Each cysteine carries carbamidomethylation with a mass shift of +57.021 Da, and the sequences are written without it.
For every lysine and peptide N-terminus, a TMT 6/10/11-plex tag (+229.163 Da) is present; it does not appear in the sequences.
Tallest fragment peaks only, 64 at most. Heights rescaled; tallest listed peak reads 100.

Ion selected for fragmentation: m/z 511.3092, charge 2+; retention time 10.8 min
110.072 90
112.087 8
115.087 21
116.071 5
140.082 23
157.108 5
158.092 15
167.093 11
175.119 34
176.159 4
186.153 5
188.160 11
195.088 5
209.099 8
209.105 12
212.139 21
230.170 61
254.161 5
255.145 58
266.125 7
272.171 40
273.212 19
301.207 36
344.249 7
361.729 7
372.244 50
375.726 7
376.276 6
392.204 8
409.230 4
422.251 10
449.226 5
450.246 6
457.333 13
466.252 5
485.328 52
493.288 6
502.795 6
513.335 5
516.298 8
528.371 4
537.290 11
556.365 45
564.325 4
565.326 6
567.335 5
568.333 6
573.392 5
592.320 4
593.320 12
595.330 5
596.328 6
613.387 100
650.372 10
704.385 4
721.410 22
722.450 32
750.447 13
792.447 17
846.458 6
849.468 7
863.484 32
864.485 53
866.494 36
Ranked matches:
#1 AALAGHPR	0.99
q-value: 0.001; Source protein: Platelet-activating factor acetylhydrolase IB subunit alpha1 (PAFAH1B3, Q15102); Location: 161-168; Protein's organism: Homo sapiens; Observed mass: 1020.604 Da
Interpreted peaks:
110.072 90 imm H
112.087 8 imm R-NH3
115.087 21 unknown
116.071 5 unknown
140.082 23 unknown
157.108 5 y1-H2O
158.092 15 y1-NH3
167.093 11 internal-GH-CO
175.119 34 y1
176.159 4 unknown
186.153 5 unknown
188.160 11 unknown
195.088 5 internal-GH
209.099 8 unknown
209.105 12 unknown
212.139 21 unknown
230.170 61 cleaved tag
254.161 5 y2-H2O
255.145 58 y2-NH3
266.125 7 internal-AGH
272.171 40 y2
273.212 19 a1
301.207 36 b1
344.249 7 a2
361.729 7 unknown
372.244 50 b2
375.726 7 b6²⁺
376.276 6 unknown
392.204 8 y3-NH3
409.230 4 y3
422.251 10 unknown
449.226 5 y4-NH3
450.246 6 unknown
457.333 13 a3
466.252 5 y4
485.328 52 b3
493.288 6 unknown
502.795 6 p-NH3²⁺
513.335 5 unknown
516.298 8 unknown
528.371 4 a4
537.290 11 y5
556.365 45 b4
564.325 4 unknown
565.326 6 unknown
567.335 5 unknown
568.333 6 unknown
573.392 5 unknown
592.320 4 unknown
593.320 12 unknown
595.330 5 unknown
596.328 6 unknown
613.387 100 b5
650.372 10 y6
704.385 4 y7-NH3
721.410 22 y7
722.450 32 a6
750.447 13 b6
792.447 17 unknown
846.458 6 unknown
849.468 7 unknown
863.484 32 unknown
864.485 53 unknown
866.494 36 unknown

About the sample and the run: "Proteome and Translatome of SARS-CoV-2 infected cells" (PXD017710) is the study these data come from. Sampled organism(s): Homo sapiens. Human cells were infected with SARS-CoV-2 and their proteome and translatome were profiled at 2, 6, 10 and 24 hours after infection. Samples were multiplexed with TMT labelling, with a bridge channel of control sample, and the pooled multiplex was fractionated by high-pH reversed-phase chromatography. Sample details: run type: fraction series; material: cells; fraction: 5. Cleaved with trypsin. The mass spectrometer used was Q Exactive HF, with HCD as the fragmentation method.